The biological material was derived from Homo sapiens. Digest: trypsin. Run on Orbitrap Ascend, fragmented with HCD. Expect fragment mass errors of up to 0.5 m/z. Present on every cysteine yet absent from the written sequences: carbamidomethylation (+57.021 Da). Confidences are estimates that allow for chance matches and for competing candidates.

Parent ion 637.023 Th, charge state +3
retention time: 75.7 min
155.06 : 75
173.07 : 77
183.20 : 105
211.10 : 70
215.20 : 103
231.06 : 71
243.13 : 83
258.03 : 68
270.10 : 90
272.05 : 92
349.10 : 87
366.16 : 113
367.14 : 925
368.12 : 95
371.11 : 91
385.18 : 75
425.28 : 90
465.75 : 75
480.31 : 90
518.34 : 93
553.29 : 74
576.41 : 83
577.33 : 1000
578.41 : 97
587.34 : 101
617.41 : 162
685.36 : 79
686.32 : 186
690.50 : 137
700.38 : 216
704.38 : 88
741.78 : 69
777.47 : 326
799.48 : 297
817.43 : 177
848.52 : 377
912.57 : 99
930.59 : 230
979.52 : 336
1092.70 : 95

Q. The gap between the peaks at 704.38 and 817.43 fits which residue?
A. The gap amounts to 113.05; the matching residue is leucine or isoleucine (L/I) at residue mass 113.08.

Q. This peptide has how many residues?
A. A total of 17 residues.

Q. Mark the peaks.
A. [(155.06, "y1"), (215.20, "a2"), (243.13, "b2"), (270.10, "y2"), (367.14, "y3"), (368.12, "y3 isotope"), (371.11, "b3"), (465.75, "b8 2+"), (480.31, "y4"), (518.34, "b4"), (577.33, "y5"), (578.41, "y5 isotope"), (617.41, "b5"), (686.32, "b6-H2O"), (690.50, "y6"), (704.38, "b6"), (777.47, "y7"), (799.48, "b7-H2O"), (817.43, "b7"), (848.52, "y8"), (912.57, "b8-H2O"), (930.59, "b8"), (979.52, "y9"), (1092.70, "y10")]

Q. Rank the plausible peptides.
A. LEQFVSILMASIPLPDK[Label:13C(6)15N(2)]
Assignment confidence: very high
Other possibilities: none close

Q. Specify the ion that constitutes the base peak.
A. m/z 577.33 is identified as y5, representing the last 5 residues (PLPDK), charge 1+.

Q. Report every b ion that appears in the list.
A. b2, b3, b4, b5, b6, b7 and b8.